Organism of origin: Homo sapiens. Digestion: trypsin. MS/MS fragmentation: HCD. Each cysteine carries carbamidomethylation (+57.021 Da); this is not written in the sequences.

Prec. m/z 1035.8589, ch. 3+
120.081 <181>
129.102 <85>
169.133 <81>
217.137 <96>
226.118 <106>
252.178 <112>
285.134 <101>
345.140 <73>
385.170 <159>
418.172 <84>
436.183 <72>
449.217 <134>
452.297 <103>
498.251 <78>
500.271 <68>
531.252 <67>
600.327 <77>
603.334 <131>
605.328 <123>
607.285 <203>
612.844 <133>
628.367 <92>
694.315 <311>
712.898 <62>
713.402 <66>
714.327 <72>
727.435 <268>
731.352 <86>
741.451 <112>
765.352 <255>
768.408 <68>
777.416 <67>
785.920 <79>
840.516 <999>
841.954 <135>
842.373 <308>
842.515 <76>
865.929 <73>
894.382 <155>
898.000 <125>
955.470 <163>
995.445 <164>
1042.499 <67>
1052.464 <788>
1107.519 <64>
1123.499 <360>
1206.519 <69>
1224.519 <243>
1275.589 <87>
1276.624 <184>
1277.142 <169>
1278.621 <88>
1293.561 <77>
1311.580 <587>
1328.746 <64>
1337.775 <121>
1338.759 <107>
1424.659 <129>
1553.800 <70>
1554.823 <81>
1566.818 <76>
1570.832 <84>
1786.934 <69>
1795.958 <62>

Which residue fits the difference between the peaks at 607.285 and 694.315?
It works out to 87.030, which fits serine (S) (residue mass 87.032).

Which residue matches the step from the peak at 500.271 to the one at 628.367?
A difference of 128.096 is observed; it matches lysine (K), residue mass 128.095.

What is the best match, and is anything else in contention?
- VSLAEKVIPATDLSEQISTAGTEASGTGNMK	99%

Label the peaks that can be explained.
[(449.217, "y4"), (607.285, "y6"), (694.315, "y7"), (765.352, "y8"), (894.382, "y9"), (995.445, "y10"), (1052.464, "y11"), (1123.499, "y12"), (1311.580, "y14"), (1424.659, "y15"), (500.271, "b5"), (628.367, "b6"), (727.435, "b7"), (840.516, "b8"), (612.844, "b12^2"), (1337.775, "b13"), (712.898, "b14^2"), (777.416, "b15^2"), (898.000, "b17^2"), (129.102, "y1-H2O"), (1293.561, "y14-H2O"), (768.408, "b15-H2O^2"), (345.140, "internal SEQ"), (385.170, "internal PATD"), (498.251, "internal PATDL"), (713.402, "b14^2 13C")]

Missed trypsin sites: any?
1, on the C-terminal side of K6.

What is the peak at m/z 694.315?
m/z 694.315 is assigned as y7, that is, the last 7 residues (SGTGNMK), charge 1+.

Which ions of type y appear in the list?
y4, y6, y7, y8, y9, y10, y11, y12, y14 and y15.